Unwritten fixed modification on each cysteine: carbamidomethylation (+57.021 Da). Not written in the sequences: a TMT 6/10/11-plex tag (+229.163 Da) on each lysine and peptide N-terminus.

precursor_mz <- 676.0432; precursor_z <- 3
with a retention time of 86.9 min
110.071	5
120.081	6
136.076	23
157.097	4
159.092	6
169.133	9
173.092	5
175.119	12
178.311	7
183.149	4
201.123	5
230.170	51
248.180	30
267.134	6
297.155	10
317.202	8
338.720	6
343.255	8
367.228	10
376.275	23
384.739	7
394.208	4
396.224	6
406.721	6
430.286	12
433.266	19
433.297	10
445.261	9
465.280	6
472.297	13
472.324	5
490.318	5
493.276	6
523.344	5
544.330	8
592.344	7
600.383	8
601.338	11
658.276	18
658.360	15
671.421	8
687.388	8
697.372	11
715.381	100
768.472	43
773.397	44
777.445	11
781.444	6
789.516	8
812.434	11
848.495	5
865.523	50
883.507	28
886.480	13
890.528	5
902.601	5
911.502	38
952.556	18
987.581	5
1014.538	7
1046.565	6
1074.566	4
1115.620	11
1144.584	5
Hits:
1) LEEGGPVYSPPAQVVVR, high
Mods: only the fixed ones; Bonds covered: 14 of 16; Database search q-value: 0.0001; Neutral mass: 2025.108 Da; Order taken from the database: none
What each peak is: 715.38: b5+, 230.17: whole tag, 865.52: y8+, 768.47: y7+, 911.50: b7+, 883.51: a7+, 136.08: Y immonium, 433.27: y8++, 952.56: y9+, 658.36: b4+, 472.30: b2+, 175.12: y1+, 697.37: b5-H2O+, 1115.62: y10+, 601.34: b3+, 812.43: b6+, 297.16: int PAQ, 600.38: y5+, 343.26: b1+, 687.39: a5+, 671.42: y6+, 384.74: y7++, 592.34: int PPAQVV, 1046.57: a8+, 493.28: int PPAQV, 396.22: int PAQV, 848.50: y8-NH3+, 472.32: y4+, 394.21: int PPAQ, 1074.57: b8+

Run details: Species of origin: Mus musculus. Sample conditions: material: jejunal tissue. Proteins were cut into peptides with trypsin. Mass spectrometer Orbitrap Fusion Lumos, fragmentation HCD.